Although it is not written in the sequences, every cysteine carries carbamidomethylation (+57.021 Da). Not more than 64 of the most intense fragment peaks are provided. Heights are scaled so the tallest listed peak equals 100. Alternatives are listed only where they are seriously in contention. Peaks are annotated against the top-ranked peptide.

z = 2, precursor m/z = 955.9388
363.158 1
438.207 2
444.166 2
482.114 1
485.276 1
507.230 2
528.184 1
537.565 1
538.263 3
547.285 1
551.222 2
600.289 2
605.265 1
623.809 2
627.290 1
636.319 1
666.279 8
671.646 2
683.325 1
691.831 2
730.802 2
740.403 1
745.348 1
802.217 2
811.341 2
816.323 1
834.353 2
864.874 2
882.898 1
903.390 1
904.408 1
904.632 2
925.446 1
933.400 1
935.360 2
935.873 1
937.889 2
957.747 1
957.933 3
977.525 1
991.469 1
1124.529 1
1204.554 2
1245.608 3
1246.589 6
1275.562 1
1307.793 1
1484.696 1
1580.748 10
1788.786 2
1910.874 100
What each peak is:
636.319  y6
666.279  b6
683.325  y13-NH3(2+)
691.831  y13(2+)
882.898  b17(2+)
903.390  b9-H2O
1245.608  y12
1275.562  b12
1580.748  y15
1910.874  precursor
Candidate sequences:
1. SQDPTHPSAPQEVTDSSK (0.90)
Chemical formula: C78H123N23O33; Calculated monoisotopic mass: 1909.8654 Da; Intensity explained: 65%; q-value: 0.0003; From protein: Serine/threonine-protein phosphatase 6 regulatory subunit 1 (Ppp6r1, Q7TSI3); Protein positions: 750-767; Residues whose order the peaks leave open: S1-D3, P4-T5, P7-E12, V13-S17

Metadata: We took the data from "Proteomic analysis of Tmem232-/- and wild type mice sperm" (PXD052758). Material from Mus musculus was analysed. Experimental condition: material: sperm from caudal epididymis; time: 8 weeks old; multiplexed genotypes: Tmem232 knockout and wild type. Proteins were subjected to digestion with trypsin. The spectra were recorded on timsTOF Pro. Multiply charged fragments may be listed at their singly charged m/z, since the data were charge-deconvoluted.